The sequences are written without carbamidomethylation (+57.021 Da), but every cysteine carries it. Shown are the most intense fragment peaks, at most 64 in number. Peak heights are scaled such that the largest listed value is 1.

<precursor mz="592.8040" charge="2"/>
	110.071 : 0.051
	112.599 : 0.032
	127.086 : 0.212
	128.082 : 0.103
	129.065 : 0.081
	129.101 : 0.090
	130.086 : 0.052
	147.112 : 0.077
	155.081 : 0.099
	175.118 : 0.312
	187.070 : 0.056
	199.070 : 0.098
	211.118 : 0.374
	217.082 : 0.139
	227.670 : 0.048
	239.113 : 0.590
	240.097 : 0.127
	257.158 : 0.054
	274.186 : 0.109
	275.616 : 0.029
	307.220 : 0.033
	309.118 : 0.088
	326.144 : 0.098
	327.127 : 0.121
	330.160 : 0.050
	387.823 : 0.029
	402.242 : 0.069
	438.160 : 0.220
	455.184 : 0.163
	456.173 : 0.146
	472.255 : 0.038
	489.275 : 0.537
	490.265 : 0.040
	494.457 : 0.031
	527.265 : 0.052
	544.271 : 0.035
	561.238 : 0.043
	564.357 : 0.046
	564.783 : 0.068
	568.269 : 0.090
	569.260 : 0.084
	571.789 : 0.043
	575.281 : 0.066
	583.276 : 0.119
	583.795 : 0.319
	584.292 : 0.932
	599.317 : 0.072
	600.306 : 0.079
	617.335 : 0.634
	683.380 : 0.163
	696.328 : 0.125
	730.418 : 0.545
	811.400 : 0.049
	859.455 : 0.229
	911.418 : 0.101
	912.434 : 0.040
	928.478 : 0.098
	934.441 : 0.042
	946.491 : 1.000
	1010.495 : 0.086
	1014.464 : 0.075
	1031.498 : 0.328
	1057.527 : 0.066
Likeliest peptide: QQS[Dehydrated]ELQSQVR, probability 0.50; or none of these, probability 0.50
What each peak is:
* 175.118 = y1
* 274.186 = y2
* 402.242 = y3
* 489.275 = y4
* 617.335 = y5
* 730.418 = y6
* 859.455 = y7
* 928.478 = y8
* 326.144 = b3
* 455.184 = b4
* 568.269 = b5
* 696.328 = b6
* 911.418 = b8
* 1010.495 = b9
* 257.158 = y2-17
* 472.255 = y4-17
* 599.317 = y5-18
* 600.306 = y5-17
* 239.113 = b2-18
* 240.097 = b2-17
* 309.118 = b3-17
* 438.160 = b4-17
* 583.795 = precursor-18(2+)
* 584.292 = precursor-17(2+)
* 199.070 = int S[Dehydrated]E
* 327.127 = int QS[Dehydrated]E

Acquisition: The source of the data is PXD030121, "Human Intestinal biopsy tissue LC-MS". In terms of species, the sample is from Homo sapiens. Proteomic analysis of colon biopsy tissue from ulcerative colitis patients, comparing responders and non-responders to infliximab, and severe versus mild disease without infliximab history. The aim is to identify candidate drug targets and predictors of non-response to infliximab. Sample details: material: colon biopsy tissue; clinical group: severe ulcerative colitis; treatment: none (no infliximab history). The proteins had been digested by trypsin. The instrument in this experiment was Orbitrap Exploris 480; ions were fragmented by HCD.